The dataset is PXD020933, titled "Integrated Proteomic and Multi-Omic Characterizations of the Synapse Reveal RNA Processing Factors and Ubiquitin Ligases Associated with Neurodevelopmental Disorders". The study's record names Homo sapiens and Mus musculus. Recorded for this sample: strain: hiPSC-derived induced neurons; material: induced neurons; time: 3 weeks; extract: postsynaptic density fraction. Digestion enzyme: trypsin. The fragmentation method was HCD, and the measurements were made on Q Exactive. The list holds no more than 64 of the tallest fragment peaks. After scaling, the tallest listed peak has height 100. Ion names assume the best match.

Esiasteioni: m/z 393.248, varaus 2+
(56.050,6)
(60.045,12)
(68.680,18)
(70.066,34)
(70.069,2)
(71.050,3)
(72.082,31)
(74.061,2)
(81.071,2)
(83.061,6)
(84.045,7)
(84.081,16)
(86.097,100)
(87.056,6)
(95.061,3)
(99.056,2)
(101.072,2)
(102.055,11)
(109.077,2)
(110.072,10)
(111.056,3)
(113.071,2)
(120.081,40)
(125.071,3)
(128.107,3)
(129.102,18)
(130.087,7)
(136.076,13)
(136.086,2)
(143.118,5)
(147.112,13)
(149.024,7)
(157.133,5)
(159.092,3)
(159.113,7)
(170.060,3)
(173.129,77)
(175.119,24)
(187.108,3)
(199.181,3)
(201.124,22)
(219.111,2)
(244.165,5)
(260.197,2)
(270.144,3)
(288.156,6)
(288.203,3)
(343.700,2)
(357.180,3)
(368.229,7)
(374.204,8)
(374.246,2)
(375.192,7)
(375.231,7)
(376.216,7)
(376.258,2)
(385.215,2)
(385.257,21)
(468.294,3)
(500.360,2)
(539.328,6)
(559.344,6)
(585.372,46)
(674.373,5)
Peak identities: y1 at 175.119, y2 at 288.203, y3 at 385.257, y5 at 585.372, b2 at 201.124, b3 at 288.156, y3-17 at 368.229, b3-18 at 270.144, a1 at 60.045, a2 at 173.129, imm(P) at 70.066, imm(L/I) at 86.097
Peptide call: SLSLPIR
Estimated confidence: more likely than not
Other candidates: n/a